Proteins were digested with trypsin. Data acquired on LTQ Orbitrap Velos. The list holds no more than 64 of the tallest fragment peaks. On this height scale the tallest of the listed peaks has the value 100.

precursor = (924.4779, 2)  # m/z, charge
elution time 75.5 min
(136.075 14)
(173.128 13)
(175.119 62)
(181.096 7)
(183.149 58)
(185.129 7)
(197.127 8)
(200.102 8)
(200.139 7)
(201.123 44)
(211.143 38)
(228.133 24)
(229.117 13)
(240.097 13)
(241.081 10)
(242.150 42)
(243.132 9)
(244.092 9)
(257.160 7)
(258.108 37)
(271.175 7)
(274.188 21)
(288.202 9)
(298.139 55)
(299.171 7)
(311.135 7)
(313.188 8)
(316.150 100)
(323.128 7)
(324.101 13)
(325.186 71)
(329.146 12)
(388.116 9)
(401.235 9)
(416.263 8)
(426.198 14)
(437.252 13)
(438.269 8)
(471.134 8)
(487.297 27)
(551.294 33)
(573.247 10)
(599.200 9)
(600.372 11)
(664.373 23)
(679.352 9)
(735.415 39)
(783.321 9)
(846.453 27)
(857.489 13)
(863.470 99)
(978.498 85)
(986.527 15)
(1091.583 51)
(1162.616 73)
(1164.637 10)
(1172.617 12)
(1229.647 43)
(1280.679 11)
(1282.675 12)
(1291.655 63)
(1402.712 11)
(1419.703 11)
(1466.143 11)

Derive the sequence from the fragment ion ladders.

For the precursor at m/z 924.4779 in charge state 2+, the neutral mass is 1846.941 Da.

The y ions, taken from the C-terminus, build up from water plus a proton (19.018):
y1 175.119: +156.101 = R
y2 274.188: +99.069 = V
y3 437.252: +163.064 = Y
y4 551.294: +114.042 = N
y5 664.373: +113.079 = L/I
y6 735.415: +71.042 = A
y7 863.470: +128.055 = Q
y8 978.498: +115.028 = D
y9 1091.583: +113.085 = L/I
y10 1162.616: +71.033 = A
y11 1291.655: +129.039 = E
y12 1419.703: +128.048 = Q
Last y ion to whole peptide (MH+): 428.25 = a gap, left open

b series | from N-terminus | start H+ (1.007):
b2 201.123: +200.116 = a gap that could be L/I + S, or T + V
b3 316.150: +115.027 = D

Given the precursor mass, the b ion at 316.150 and the y ion at 1419.703 break bonds that are 113.10 apart: L/I

What the steps support is <200.116>DLQEALDQALNYVR; they leave the rest open. Any L could be I.

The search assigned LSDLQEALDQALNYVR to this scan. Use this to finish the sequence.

LS accounts for the 200.116 gap (calc. 200.116).
Peptide mass: 1846.942 Da (calculated).

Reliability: 0.99
Assigned peaks: y1 at 175.119 | y2 at 274.188 | y3 at 437.252 | y4 at 551.294 | y5 at 664.373 | y6 at 735.415 | y7 at 863.470 | y8 at 978.498 | y9 at 1091.583 | y10 at 1162.616 | y11 at 1291.655 | y12 at 1419.703 | b2 at 201.123 | b3 at 316.150 | y2-NH3 at 257.160 | y7-NH3 at 846.453 | y12-NH3 at 1402.712 | b3-H2O at 298.139 | a2 at 173.128 | internal AL at 185.129 | internal QA at 200.102 | internal LN-CO at 200.139 | internal LN at 228.133 | internal DL at 229.117 | internal QE-H2O at 240.097 | internal LQ at 242.150 | internal DQ at 244.092 | internal QE at 258.108 | internal ALN at 299.171 | internal QEA-H2O at 311.135 | internal QAL at 313.188 | internal QEA at 329.146 | Imm-Y at 136.075
Probably co-isolated: YC(+57.02)M(+15.99)QLAQIQEM(+15.99)IGSVEEQLAQLR (3+, m/z 924.11): y2 at 288.202 | b2 at 324.101 | y3 at 416.263 | b3 at 471.134 | y4 at 487.297 | y8 at 986.527 | y10 at 1172.617 | y11 at 1229.647